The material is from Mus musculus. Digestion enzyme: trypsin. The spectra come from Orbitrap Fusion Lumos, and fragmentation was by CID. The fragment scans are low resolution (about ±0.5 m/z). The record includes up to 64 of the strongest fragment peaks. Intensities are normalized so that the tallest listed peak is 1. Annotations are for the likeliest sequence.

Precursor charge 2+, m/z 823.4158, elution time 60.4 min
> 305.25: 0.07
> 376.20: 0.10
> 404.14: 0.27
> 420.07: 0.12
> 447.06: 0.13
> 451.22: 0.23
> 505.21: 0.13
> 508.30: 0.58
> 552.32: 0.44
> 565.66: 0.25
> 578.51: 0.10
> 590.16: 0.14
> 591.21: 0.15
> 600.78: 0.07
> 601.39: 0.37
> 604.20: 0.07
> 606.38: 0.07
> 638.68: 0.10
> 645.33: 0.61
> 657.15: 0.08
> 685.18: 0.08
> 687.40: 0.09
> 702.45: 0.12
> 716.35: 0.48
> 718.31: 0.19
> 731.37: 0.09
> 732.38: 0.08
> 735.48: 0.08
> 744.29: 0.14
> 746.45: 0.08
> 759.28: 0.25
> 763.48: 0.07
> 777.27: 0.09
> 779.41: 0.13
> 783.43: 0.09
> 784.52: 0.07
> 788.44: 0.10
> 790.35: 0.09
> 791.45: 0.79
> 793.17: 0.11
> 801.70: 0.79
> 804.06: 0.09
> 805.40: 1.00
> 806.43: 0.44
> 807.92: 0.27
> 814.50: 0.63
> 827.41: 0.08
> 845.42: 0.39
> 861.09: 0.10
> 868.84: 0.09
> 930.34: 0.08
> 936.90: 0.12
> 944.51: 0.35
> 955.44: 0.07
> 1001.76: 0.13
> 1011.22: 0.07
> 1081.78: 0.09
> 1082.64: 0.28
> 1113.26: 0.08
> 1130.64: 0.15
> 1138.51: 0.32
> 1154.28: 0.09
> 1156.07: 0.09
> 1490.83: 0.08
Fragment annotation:
  451.22 y1
  508.30 y2
  645.33 y3
  716.35 y4
  845.42 y5
  944.51 y6
  1130.64 y7
  601.39 y8++
  687.40 y10++
  744.29 y11++
  930.34 b9
  1138.51 b11
  827.41 y5-H2O
  735.48 y11-H2O++
  685.18 b7-NH3
  814.50 p-H2O++
Peptide: ASNGDAWVEAHGK(tmtpro) (confidence 99%)
Modified residues: a TMTpro tag on K13; Chemical formula: C65[13C]7H109N19[15N]2O23; Monoisotopic mass: 1644.8181 Da; Bonds covered: 10 of 12; Protein's organism: Mus musculus; Measured neutral mass: 1644.817 Da